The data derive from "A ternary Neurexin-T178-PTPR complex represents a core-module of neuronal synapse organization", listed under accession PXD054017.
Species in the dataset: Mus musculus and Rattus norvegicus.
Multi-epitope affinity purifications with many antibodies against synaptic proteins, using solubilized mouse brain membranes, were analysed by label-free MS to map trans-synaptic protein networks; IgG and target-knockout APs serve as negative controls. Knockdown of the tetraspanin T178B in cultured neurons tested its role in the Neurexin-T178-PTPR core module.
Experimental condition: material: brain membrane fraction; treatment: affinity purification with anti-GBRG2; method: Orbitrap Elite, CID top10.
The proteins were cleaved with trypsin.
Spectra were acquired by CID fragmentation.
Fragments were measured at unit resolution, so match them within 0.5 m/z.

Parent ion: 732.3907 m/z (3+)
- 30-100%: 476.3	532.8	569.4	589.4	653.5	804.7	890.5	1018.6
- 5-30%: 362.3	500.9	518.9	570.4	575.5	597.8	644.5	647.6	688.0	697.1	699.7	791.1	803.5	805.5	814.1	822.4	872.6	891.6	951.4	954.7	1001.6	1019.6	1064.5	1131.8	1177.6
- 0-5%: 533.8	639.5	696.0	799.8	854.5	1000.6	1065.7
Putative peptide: DAQRHDVELLQSSFPAILR, 99%
Modifications: none
Monoisotopic mass: 2194.1495 Da
Matched intensity: 80%
Backbone bonds with an ion: 10 of 18
Measured neutral mass: 2194.150 Da
Order not shown by the fragments: D1-D6, S13-F14, A16-I17, L18-R19
Peak annotations: 362.3 b6++ | 476.3 b8++ | 500.9 y9-H2O++ | 532.8 b9++ | 569.4 y5 | 570.4 y5 M+1 | 575.5 b15+++ | 589.4 b10++ | 644.5 b11-H2O++ | 653.5 b11++ | 697.1 b12++ | 803.5 y7 | 814.1 b14++ | 822.4 b7 | 872.6 y8-H2O | 890.5 y8 | 891.6 y8 M+1 | 951.4 b8 | 954.7 b17++ | 1000.6 y9-H2O | 1001.6 y9-NH3 | 1018.6 y9 | 1019.6 y9 M+1 | 1064.5 b9 | 1177.6 b10